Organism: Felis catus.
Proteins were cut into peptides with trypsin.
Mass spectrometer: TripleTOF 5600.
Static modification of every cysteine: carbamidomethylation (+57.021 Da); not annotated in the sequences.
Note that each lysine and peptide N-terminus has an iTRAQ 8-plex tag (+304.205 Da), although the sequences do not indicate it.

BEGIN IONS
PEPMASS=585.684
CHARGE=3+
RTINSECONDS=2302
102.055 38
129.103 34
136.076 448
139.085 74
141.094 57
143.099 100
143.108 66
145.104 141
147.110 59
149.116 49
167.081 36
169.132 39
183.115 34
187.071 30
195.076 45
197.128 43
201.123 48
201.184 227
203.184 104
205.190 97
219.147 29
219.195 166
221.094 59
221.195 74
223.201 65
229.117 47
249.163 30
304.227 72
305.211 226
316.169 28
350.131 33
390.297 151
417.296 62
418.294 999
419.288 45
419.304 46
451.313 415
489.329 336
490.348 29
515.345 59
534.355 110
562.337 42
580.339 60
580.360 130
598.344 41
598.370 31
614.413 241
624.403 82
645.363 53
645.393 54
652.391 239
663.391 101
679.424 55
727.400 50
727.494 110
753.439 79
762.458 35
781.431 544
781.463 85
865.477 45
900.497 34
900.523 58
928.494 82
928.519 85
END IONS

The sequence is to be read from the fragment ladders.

Charge 3+ and m/z 585.684 put the neutral mass of the precursor at 1754.030 Da.

y series, C-terminal residue first, counted from water plus a proton (19.018):
y1 451.313: +432.295 = K(+304.21)
y2 580.360: +129.047 = E
y3 679.424: +99.064 = V
y5 865.477: +186.053 = a gap, perhaps A + D, or E + G
Subtract the last y ion from the whole peptide (MH+): 889.56 = residues left unassigned

In the b series, reading runs from the N-terminus and begins at a proton (1.007):
b1 418.294: +417.287 = L/I with the terminal +304.21
b2 515.345: +97.051 = P
b3 614.413: +99.068 = V
b4 727.494: +113.081 = L/I

From b 727.494, y 865.477 and the neutral mass: 163.07 = Y

So far the sequence reads LPVLY[186.053]VEK, with masses in place of the unread parts. I and L are not distinguished.

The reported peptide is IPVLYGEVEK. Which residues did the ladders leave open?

GE weighs 186.064, for the gap of 186.053.
Total: 1754.044 Da calculated, 1754.030 Da from the precursor.

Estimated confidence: 99%
Fragment ions: 102.06: immonium E | 136.08: immonium Y | 305.21: intact tag | 350.13: int. YGE | 390.30: a1 | 418.29: b1 | 451.31: y1 | 515.35: b2 | 562.34: y2-H2O | 580.36: y2 | 614.41: b3 | 679.42: y3 | 727.49: b4 | 865.48: y5